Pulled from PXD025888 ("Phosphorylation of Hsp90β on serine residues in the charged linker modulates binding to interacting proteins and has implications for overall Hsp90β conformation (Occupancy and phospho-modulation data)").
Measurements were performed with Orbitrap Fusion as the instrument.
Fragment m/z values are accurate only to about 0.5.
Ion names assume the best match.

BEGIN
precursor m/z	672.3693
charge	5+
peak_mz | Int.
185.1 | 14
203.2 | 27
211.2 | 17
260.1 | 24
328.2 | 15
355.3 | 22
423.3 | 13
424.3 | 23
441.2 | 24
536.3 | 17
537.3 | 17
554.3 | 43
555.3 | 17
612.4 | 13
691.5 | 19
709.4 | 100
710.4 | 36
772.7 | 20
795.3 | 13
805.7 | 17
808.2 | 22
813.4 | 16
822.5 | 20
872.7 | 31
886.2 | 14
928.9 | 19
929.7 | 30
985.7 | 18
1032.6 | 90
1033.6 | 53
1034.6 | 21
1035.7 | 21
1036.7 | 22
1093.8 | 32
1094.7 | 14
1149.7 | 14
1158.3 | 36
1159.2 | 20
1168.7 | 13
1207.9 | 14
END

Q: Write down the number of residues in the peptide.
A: 30 residues.

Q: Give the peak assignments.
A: 185.1: y1+ +R[+10.0083], 612.4: y5+, 709.4: y6+ +P, 355.3: y6++, 822.5: y7+ +L, 1032.6: y9+ +PL, 1168.7: y10+ +K[+8.0142], 985.7: y17++, 1093.8: y19++ +DT, 1158.3: y20++ +E, 772.7: y20+++, 1207.9: y21++ +V, 805.7: y21+++, 441.2: b5+, 554.3: b6+ +I, 813.4: b8+ +MQ, 423.3: b5-H2O+, 536.3: b6-H2O+, 691.5: y6-H2O+ or y18+++, 808.2: b15++ or y14++, 872.7: y15++ or b16++, 555.3: b6+ isotope, 710.4: y6+ isotope, 1033.6: y9+ isotope

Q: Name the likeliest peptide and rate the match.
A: QAALGIMQMVEDTLIEHAHTK[+8.0142]PLLPSQLVR[+10.0083]
Confidence: 99%

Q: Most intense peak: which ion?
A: m/z 709.4 is identified as y6+, representing the last 6 residues (PSQLVR), charge 1+.

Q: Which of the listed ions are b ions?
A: b5, b6 and b8.

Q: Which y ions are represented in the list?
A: y1, y5, y6, y7, y9, y10, y17, y19, y20 and y21.

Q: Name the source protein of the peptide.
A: Insulin-degrading enzyme (IDE, P14735), residues 736 to 765.